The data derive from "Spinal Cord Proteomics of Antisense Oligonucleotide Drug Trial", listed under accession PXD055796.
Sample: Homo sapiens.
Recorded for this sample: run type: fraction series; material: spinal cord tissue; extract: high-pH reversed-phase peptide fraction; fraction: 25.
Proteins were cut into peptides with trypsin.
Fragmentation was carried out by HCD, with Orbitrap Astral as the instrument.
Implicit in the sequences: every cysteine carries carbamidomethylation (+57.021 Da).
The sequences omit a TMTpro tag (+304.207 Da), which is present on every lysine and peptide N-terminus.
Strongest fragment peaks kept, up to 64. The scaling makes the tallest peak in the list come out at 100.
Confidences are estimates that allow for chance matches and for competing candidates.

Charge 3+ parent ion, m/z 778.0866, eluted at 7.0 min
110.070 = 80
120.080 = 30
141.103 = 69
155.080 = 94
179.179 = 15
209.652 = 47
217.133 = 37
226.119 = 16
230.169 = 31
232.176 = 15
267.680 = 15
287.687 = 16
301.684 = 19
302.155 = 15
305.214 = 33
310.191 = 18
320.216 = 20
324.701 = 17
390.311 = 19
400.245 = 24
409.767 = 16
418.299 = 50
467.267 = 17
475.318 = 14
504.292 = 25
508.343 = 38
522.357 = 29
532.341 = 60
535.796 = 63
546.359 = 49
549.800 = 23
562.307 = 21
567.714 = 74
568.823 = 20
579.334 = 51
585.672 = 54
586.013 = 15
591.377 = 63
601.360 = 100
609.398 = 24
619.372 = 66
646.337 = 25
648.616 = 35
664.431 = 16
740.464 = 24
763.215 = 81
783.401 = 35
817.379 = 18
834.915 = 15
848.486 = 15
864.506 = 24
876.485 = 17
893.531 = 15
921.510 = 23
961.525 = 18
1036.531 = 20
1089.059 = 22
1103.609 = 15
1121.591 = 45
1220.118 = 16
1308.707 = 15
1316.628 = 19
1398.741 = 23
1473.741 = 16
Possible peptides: {"FVIHCHIPQWGSDK": "90%"}
Mods: only the fixed ones; Formula: C95[13C]14H164N24[15N]4O26S; Calculated monoisotopic mass: 2331.2443 Da; Precursor error: -2.7 ppm; Share of listed intensity explained: 13%; Backbone bonds with an ion: 5 of 13; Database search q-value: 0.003; Residues whose order the peaks leave open: F1-I3, H4-C5, Q9-K14
What each peak is:
110.070 Imm-H
120.080 Imm-F
305.214 whole tag
549.800 b6^2
664.431 b3
834.915 y11^2
961.525 b5
1121.591 y7
1308.707 b8